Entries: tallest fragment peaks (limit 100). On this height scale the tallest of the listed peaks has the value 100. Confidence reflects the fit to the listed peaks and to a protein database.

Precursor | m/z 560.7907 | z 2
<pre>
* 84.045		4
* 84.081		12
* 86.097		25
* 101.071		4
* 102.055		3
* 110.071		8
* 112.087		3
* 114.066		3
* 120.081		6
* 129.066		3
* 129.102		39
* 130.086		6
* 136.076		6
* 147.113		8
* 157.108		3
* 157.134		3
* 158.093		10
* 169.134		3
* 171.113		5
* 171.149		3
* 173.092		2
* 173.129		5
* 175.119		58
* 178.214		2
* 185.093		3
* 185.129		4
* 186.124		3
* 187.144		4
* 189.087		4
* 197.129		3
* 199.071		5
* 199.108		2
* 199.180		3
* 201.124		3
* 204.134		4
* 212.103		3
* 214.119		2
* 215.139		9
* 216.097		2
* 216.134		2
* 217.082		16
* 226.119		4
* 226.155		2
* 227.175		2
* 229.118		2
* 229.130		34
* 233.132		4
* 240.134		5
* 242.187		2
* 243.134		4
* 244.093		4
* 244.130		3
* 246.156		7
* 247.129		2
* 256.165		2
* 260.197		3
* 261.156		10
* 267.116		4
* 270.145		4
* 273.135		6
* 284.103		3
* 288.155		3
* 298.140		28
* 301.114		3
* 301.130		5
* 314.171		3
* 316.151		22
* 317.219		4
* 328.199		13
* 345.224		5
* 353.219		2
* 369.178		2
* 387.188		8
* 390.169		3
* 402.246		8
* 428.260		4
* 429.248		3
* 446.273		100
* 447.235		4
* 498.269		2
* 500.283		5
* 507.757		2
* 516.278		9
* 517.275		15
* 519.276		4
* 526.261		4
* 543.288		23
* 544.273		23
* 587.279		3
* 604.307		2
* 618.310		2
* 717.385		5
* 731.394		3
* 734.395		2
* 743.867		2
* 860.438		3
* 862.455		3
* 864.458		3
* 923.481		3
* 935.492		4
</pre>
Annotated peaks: nothing assigned
Best candidate: no peptide assigned

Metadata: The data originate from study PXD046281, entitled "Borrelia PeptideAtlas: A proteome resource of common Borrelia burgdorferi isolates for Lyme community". Sample: Borreliella burgdorferi.